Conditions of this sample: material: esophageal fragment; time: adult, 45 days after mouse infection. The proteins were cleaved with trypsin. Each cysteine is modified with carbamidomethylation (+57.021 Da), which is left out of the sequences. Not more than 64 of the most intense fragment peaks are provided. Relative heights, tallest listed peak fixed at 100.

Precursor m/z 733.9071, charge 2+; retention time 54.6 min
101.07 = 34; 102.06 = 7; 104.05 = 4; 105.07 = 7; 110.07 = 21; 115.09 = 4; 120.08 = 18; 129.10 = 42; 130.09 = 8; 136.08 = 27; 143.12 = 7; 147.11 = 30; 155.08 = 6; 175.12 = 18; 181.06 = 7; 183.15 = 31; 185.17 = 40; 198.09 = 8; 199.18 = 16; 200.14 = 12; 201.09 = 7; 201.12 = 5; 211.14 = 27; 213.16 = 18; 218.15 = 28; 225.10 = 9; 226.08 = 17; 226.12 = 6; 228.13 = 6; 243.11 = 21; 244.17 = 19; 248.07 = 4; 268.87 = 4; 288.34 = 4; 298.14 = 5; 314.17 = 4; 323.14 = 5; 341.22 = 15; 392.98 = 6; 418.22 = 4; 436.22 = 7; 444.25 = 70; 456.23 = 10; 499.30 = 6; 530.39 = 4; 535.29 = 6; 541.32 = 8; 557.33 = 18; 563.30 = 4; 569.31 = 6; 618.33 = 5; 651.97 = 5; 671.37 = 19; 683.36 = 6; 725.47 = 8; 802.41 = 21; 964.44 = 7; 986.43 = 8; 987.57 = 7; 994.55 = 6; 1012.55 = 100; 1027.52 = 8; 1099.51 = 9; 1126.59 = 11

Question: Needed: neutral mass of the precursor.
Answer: 1465.800 Da, where the mass equals 2 times (m/z − 1.00728).

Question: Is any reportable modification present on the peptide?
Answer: No, nothing to report.

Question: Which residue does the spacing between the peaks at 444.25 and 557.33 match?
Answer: The gap equals 113.08 and corresponds to leucine or isoleucine (L/I), which has a residue mass of 113.08.

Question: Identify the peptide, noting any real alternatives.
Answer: IVQNPLMNLPEAK (99%)

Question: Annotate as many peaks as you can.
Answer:
- y1, 147.11
- y2, 218.15
- y4, 444.25
- y5, 557.33
- y6, 671.37
- y7, 802.41
- y9, 1012.55
- y10, 1126.59
- b2, 213.16
- b3, 341.22
- y1-H2O, 129.10
- y1-NH3, 130.09
- y2-H2O, 200.14
- y2-NH3, 201.12
- b5-NH3, 535.29
- a2, 185.17
- int(PL-CO), 183.15
- int(EA), 201.09
- int(PL), 211.14
- int(VQ), 228.13
- int(QN), 243.11
- int(PEA), 298.14
- int(NPLM), 456.23
- int(PLMNL), 569.31
- Imm-Q, 101.07
- Imm-E, 102.06
- Imm-M, 104.05